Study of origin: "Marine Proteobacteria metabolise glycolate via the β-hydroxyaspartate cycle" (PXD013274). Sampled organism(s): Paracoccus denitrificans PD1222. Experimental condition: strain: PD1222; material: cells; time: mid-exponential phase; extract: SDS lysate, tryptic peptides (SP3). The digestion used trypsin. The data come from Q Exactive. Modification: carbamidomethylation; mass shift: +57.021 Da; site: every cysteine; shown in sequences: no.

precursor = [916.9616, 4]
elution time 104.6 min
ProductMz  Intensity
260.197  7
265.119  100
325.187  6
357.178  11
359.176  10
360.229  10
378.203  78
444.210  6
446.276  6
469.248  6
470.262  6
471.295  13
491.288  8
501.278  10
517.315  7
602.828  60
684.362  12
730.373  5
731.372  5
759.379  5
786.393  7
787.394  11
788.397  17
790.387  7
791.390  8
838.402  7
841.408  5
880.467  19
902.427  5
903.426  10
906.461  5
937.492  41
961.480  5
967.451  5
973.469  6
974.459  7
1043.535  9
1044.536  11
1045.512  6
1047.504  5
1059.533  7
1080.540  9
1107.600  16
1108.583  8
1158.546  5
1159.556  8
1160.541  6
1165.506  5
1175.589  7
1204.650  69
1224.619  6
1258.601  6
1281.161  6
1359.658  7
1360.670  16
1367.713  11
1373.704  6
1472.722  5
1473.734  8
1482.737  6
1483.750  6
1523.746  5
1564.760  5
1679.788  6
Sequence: TYLLQDGEGQILEGHSISAGLDYPGIGPEHAWLK (0.90)
PTMs: none
Formula: C166H250N42O52
Calculated mass: 3663.8209 Da
Cleavages seen: 14 of 33
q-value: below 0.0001
Organism: Paracoccus denitrificans
Observed mass: 3663.817 Da
Residues whose order the peaks leave open: T1-Y2, D6-G7, E8-L21, G25-I26, P28-H30, L33-K34
Annotation:
  260.197 y2
  265.119 b2
  325.187 int. PGIG
  357.178 int. LQD
  378.203 b3
  446.276 y3
  469.248 y8^2
  470.262 int. LLQD
  491.288 b4
  517.315 y4
  602.828 y11^2
  684.362 y12^2
  791.390 b7
  880.467 y7
  902.427 b8-H2O
  937.492 y8
  1107.600 y10
  1204.650 y11
  1367.713 y12
  1482.737 y13
  1483.750 y13 iso1
  1523.746 y29^2